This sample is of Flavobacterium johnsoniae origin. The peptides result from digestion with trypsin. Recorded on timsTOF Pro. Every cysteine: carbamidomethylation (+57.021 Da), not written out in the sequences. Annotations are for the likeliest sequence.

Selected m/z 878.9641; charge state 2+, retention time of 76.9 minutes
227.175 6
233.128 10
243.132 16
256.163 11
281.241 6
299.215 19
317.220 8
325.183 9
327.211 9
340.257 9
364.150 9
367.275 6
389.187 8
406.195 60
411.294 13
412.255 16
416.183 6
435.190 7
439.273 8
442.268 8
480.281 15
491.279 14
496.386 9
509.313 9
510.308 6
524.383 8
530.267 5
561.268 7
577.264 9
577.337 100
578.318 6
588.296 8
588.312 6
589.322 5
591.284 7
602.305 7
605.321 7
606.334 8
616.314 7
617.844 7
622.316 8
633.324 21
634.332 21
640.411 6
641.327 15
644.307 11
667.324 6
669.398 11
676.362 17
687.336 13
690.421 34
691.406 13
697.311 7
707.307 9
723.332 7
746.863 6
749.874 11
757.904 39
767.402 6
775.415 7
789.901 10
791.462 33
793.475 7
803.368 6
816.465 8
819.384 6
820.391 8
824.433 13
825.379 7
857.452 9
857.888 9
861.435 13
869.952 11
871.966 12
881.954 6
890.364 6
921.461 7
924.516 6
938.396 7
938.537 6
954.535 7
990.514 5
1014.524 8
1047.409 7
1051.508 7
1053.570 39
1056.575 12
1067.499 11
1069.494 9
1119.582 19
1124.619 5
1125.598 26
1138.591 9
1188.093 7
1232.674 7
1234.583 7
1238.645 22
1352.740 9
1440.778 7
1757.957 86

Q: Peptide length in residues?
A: Its length is 15 residues.

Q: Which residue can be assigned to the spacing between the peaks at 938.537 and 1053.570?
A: The observed gap, 115.033, agrees with the residue mass of aspartate (D), 115.027.

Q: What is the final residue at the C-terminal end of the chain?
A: Lysine, K.

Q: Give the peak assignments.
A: 243.13 [b2], 317.22 [y3], 364.15 [DFT internal], 406.20 [b3], 435.19 [ADFT internal], 480.28 [y4], 577.34 [y5], 633.32 [b5], 676.36 [y12(2+)], 687.34 [b6-17], 690.42 [y6], 757.90 [y13(2+)], 791.46 [y7], 819.38 [b7], 869.95 [parent-18(2+)], 938.54 [y8], 1053.57 [y9], 1067.50 [b9], 1124.62 [y10], 1238.65 [y11]

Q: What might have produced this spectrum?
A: LEYLNADFTLPYVAK - 99%

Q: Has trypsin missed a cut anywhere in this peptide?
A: None were missed.

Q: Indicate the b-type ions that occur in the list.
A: b2, b3, b5, b7 and b9.

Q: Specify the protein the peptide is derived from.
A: Helix-turn-helix domain-containing protein (SAMN05444388_101657, A0A1M5H1C5), residues 489 to 503.